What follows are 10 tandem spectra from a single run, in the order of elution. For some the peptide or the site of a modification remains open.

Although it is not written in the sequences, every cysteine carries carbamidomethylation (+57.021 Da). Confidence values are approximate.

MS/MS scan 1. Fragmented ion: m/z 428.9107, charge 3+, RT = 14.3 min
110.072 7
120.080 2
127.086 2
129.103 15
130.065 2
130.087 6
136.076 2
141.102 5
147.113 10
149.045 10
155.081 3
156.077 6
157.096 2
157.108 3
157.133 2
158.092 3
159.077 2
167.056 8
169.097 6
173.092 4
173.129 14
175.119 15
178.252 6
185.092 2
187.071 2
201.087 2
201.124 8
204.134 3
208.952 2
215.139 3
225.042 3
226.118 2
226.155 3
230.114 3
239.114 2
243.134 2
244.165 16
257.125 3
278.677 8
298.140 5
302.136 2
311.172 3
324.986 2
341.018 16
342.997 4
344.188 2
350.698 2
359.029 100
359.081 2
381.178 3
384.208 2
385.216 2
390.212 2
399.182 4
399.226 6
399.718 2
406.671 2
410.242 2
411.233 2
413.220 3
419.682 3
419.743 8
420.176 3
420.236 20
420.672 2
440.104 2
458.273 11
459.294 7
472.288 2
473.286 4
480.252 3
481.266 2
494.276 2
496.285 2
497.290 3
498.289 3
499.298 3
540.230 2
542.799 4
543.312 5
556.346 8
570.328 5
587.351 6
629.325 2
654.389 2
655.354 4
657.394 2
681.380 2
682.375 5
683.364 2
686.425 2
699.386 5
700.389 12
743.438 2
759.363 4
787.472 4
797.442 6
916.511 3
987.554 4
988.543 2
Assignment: ISPAETVQSKPK
Assignment confidence: very high
Alternatives: none in contention
From protein: Xylose transport system permease protein XylH (Moth_2020, Q2RGX3); Cleavage: one end was not made by the enzyme
Fragment ions: 244.17 -> y2, 129.10 -> y1-H2O, 173.13 -> a2, 147.11 -> y1, 201.12 -> b2, 459.29 -> y4, 587.35 -> y5, 130.09 -> y1-NH3, 570.33 -> y5-NH3, 542.80 -> y10^2, 787.47 -> y7, 987.55 -> y9, 916.51 -> y8, 226.16 -> y2-H2O, 480.25 -> b5-H2O, 686.43 -> y6, 494.28 -> y9^2

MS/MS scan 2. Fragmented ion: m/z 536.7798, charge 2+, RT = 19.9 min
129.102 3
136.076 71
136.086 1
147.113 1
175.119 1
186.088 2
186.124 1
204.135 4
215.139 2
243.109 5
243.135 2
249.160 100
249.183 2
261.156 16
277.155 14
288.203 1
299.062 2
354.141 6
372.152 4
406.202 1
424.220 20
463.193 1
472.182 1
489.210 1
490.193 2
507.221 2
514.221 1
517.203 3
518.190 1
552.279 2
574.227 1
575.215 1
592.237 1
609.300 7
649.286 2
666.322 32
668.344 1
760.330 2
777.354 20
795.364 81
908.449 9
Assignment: unknown

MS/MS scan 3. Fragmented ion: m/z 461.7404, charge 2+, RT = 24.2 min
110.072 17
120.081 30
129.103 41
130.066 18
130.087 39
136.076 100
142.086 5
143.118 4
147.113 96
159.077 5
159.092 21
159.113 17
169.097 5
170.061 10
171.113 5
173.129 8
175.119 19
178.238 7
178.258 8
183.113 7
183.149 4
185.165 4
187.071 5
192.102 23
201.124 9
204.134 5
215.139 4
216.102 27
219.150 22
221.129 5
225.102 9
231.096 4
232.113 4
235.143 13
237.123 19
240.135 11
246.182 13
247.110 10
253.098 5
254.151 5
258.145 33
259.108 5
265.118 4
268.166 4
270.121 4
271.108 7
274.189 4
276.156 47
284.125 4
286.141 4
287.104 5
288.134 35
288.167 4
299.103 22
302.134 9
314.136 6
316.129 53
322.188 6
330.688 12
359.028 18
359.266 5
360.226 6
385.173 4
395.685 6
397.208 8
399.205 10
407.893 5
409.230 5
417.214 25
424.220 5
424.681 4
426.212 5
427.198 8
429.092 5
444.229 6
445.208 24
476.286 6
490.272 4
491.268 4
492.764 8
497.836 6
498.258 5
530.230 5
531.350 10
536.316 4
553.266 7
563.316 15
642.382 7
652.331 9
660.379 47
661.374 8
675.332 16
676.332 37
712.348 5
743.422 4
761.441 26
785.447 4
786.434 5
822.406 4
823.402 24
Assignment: VFGEENVK picked at isotope +1
Assignment confidence: very high
Alternatives: none in contention
Fragment ions: 147.11 -> y1, 129.10 -> y1-H2O, 130.09 -> y1-NH3, 676.33 -> y6 M+1, 120.08 -> imm(F), 823.40 -> y7 M+1, 219.15 -> a2, 675.33 -> y6, 246.18 -> y2, 360.23 -> y3, 822.41 -> y7

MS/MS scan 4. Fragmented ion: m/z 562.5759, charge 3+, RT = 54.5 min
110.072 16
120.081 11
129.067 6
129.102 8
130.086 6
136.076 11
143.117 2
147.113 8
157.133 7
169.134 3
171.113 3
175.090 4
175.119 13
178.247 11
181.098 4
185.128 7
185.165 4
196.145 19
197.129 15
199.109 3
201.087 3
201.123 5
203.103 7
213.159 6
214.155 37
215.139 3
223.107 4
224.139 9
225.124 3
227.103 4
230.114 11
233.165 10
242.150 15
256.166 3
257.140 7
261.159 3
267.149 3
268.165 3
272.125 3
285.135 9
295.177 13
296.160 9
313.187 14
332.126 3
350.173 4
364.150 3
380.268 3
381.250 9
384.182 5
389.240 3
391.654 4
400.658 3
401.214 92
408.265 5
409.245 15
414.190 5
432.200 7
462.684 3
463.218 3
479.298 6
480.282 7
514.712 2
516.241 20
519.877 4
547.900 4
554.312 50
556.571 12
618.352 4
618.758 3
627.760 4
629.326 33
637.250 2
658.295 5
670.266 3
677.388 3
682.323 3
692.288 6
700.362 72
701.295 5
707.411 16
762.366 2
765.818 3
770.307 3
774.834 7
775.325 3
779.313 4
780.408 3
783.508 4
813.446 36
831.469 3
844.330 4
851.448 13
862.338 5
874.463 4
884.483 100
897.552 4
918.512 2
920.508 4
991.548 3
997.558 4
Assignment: HFFPELDENTAAEK plus a calcium ion in place of two protons (+37.947 Da), site not determined
Assignment confidence: very low
Alternatives: none in contention
Fragment ions: 110.07 -> imm(H), 556.57 -> parent-H2O^3, 120.08 -> imm(F), 285.14 -> b2, 129.10 -> y1-H2O, 147.11 -> y1, 257.14 -> a2, 432.20 -> b3, 774.83 -> y13^2, 130.09 -> y1-NH3, 692.29 -> y12-H2O^2, 701.30 -> y12^2, 414.19 -> b3-H2O, 658.30 -> b5, 627.76 -> y11^2, 765.82 -> y13-H2O^2, 770.31 -> b13^2, 618.76 -> y11-H2O^2, 462.68 -> b7^2, 670.27 -> b11^2, 514.71 -> y9^2, 762.37 -> y7

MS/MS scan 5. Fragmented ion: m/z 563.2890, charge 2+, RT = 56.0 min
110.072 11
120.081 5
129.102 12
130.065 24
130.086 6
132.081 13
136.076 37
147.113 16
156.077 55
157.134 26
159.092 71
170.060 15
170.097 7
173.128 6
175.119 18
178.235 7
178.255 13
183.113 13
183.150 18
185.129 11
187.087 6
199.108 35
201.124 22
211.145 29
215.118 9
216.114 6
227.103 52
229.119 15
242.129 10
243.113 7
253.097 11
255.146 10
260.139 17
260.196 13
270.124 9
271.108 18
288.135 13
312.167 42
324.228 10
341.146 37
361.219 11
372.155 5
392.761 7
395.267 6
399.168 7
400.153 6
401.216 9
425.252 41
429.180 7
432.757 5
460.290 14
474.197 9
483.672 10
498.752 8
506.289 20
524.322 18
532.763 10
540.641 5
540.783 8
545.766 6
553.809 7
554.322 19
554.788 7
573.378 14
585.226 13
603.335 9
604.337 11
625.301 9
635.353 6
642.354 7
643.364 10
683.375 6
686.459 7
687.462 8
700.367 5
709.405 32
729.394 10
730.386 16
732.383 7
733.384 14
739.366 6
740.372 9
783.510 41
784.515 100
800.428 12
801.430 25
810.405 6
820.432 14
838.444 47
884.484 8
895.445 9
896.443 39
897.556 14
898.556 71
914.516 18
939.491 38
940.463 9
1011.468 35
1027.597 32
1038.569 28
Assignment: WTEGQVLGVH
Assignment confidence: very high
Alternatives: none in contention
Cleavage: one end was not made by the enzyme
Fragment ions: 159.09 -> imm(W), 156.08 -> y1, 838.44 -> y8, 312.17 -> y3, 425.25 -> y4, 939.49 -> y9, 709.41 -> y7, 524.32 -> y5, 260.14 -> a2, 820.43 -> y8-H2O, 288.14 -> b2, 585.23 -> b5-NH3, 110.07 -> imm(H), 255.15 -> y2, 474.20 -> b4, 270.12 -> b2-H2O, 399.17 -> b3-H2O, 635.35 -> y6-NH3

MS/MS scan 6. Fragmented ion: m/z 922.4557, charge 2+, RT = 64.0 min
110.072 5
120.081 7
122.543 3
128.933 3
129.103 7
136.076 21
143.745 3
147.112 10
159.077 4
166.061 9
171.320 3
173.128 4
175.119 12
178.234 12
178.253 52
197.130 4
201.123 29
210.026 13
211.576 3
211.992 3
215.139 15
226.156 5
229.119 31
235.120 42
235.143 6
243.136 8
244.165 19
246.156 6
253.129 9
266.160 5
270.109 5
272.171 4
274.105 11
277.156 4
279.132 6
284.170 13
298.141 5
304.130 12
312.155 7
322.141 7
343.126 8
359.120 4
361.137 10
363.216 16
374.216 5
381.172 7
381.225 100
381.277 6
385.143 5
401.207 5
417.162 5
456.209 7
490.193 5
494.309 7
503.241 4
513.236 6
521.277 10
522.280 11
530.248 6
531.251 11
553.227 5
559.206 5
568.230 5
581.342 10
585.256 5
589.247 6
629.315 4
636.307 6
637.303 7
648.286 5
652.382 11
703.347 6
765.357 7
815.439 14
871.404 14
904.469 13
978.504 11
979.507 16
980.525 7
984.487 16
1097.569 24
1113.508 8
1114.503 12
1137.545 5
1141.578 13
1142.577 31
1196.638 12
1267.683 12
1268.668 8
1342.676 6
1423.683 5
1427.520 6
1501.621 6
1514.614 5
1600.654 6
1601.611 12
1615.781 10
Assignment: VETGDSIYYYASIPHK picked at isotope +1
Assignment confidence: very high
Alternatives: none in contention
Fragment ions: 381.23 -> y3, 1142.58 -> y9 M+1, 229.12 -> b2, 201.12 -> a2, 136.08 -> imm(Y), 363.22 -> y3-H2O, 979.51 -> y8 M+1, 815.44 -> y7, 1141.58 -> y9, 284.17 -> y2, 304.13 -> int YAS-H2O, 652.38 -> y6, 978.50 -> y8, 274.11 -> int TGD, 361.14 -> int TGDS, 147.11 -> y1, 581.34 -> y5, 494.31 -> y4, 312.16 -> b3-H2O, 129.10 -> y1-H2O, 322.14 -> int YAS, 589.25 -> b6, 266.16 -> y2-H2O, 110.07 -> imm(H)

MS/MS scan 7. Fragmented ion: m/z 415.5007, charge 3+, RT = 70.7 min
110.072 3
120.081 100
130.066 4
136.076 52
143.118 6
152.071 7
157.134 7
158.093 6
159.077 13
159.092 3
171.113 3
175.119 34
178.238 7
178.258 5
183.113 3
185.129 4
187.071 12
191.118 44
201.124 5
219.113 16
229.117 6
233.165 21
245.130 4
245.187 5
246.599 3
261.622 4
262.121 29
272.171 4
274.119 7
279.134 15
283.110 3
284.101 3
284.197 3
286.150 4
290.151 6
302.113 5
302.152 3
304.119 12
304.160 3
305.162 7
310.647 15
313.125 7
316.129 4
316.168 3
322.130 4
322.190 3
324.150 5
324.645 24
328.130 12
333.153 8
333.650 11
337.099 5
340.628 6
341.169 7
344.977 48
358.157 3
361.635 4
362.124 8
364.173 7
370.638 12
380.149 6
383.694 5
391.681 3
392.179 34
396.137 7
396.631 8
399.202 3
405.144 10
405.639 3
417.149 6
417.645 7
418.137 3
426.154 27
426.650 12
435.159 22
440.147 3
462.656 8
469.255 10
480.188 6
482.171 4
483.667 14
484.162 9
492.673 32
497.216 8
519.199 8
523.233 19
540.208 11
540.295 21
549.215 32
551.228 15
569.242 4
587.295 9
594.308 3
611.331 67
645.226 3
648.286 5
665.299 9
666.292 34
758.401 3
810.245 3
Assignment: FLDEDPWER with a calcium ion in place of two protons (+37.947 Da) (unlocalised)
Assignment confidence: high
Alternatives: none in contention
Fragment ions: 120.08 -> imm(F), 175.12 -> y1, 549.22 -> y8^2, 492.67 -> y7^2, 426.15 -> y6-H2O^2, 435.16 -> y6^2, 233.17 -> a2, 483.67 -> y7-H2O^2, 426.65 -> y6-NH3^2, 370.64 -> y5^2, 540.21 -> y8-H2O^2, 484.16 -> y7-NH3^2, 587.30 -> y4, 362.12 -> y5-NH3^2, 158.09 -> y1-NH3, 361.64 -> y5-H2O^2, 286.15 -> y2-H2O, 159.09 -> imm(W), 304.16 -> y2

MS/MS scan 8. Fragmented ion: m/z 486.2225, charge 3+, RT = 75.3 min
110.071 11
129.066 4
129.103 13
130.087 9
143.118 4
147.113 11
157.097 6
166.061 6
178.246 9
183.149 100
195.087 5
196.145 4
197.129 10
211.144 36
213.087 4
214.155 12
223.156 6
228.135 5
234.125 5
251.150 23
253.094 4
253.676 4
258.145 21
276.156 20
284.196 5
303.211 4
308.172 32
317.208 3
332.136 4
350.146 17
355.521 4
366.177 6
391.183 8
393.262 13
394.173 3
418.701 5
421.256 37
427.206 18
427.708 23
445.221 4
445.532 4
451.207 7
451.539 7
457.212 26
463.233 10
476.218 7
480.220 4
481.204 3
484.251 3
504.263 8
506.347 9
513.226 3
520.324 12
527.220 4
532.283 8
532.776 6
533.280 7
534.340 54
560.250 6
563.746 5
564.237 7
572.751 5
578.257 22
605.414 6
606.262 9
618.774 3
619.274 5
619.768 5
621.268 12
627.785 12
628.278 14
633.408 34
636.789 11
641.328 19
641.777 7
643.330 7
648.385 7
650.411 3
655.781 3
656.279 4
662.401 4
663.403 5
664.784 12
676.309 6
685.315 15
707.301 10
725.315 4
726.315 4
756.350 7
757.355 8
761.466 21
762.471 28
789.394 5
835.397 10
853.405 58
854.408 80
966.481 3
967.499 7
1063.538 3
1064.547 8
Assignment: SPQQEGFLQWAK, carrying a calcium ion in place of two protons (+37.947 Da) at an undetermined site
Assignment confidence: low
Alternatives: none in contention
Fragment ions: 457.21 -> y11^3, 685.32 -> y11^2, 628.28 -> y10-NH3^2, 129.10 -> y1-H2O, 627.79 -> y10-H2O^2, 636.79 -> y10^2, 147.11 -> y1, 130.09 -> y1-NH3, 532.28 -> y4, 676.31 -> y11-H2O^2, 157.10 -> a2, 480.22 -> parent-H2O^3

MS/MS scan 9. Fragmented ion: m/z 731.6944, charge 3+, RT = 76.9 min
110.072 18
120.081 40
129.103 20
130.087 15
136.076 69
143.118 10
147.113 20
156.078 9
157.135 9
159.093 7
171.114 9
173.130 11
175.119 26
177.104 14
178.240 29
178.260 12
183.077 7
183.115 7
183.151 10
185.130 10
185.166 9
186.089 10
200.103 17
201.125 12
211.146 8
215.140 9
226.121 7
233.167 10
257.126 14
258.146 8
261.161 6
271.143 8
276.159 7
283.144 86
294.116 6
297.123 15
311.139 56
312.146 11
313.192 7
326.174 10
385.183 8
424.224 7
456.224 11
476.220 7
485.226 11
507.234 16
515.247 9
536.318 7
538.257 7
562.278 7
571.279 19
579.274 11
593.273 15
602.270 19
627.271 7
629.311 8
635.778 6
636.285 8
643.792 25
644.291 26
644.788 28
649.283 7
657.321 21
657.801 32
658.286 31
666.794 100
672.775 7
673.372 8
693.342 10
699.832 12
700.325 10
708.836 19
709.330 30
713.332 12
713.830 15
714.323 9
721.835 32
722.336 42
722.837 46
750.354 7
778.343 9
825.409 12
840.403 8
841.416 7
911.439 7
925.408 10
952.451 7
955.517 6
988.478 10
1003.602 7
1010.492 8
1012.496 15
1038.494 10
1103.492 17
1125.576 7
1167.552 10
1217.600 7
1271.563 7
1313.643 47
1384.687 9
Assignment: YFIAQANAPLDEEGHFLEK picked at isotope +1
Assignment confidence: high
Alternatives: YFIAQAN[Deamidated]APLDEEGHFLEK [very low]
The 1 Da shift has two readings: isotope or deamidation.
Fragment ions for the leading candidate: 283.14 -> a2, 136.08 -> imm(Y), 311.14 -> b2, 1313.64 -> y11, 120.08 -> imm(F), 657.32 -> y11^2, 129.10 -> y1-H2O, 147.11 -> y1, 110.07 -> imm(H), 1103.49 -> y9, 130.09 -> y1-NH3, 257.13 -> int ANA, 988.48 -> y8, 326.17 -> int PLD, 1384.69 -> y12, 673.37 -> y5, 258.15 -> y2-H2O, 271.14 -> int AQA, 385.18 -> int AQAN, 840.40 -> y15-H2O^2, 536.32 -> y4, 276.16 -> y2, 841.42 -> y7-H2O, 424.22 -> b3

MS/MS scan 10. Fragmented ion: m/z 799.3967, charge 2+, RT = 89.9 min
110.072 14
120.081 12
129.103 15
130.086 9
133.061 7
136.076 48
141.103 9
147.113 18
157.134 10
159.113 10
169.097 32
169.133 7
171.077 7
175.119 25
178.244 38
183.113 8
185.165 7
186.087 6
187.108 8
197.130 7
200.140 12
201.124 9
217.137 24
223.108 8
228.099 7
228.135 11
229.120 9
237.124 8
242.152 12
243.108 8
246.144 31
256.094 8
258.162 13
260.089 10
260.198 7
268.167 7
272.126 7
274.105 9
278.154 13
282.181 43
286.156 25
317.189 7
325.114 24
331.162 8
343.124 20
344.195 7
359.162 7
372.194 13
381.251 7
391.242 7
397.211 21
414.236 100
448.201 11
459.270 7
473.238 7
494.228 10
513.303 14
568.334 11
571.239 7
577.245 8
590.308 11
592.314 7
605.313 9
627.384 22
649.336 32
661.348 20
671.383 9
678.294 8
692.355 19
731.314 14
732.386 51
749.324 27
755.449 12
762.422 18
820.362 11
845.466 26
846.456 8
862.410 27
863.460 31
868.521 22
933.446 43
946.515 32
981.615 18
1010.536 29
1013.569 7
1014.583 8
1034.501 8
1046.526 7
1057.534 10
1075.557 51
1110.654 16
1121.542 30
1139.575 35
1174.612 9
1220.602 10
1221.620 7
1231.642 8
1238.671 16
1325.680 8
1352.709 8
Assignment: YSDGVETIAAMAAAAR picked at isotope +1
Assignment confidence: high
Alternatives: none in contention
Fragment ions: 732.39 -> y8, 1075.56 -> y11, 136.08 -> imm(Y), 946.52 -> y10, 845.47 -> y9, 175.12 -> y1, 661.35 -> y7, 590.31 -> y6, 1057.53 -> y11-H2O, 1174.61 -> y12, 223.11 -> a2, 1231.64 -> y13, 317.19 -> y3, 459.27 -> y5

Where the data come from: Material from Moorella thermoacetica ATCC 39073 was analysed. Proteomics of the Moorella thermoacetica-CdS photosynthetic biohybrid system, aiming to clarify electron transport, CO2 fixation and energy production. The sample: strain: ATCC 39073. Proteolytic enzyme: trypsin. Peptides were fragmented with HCD and the spectra were recorded on Orbitrap Fusion Lumos.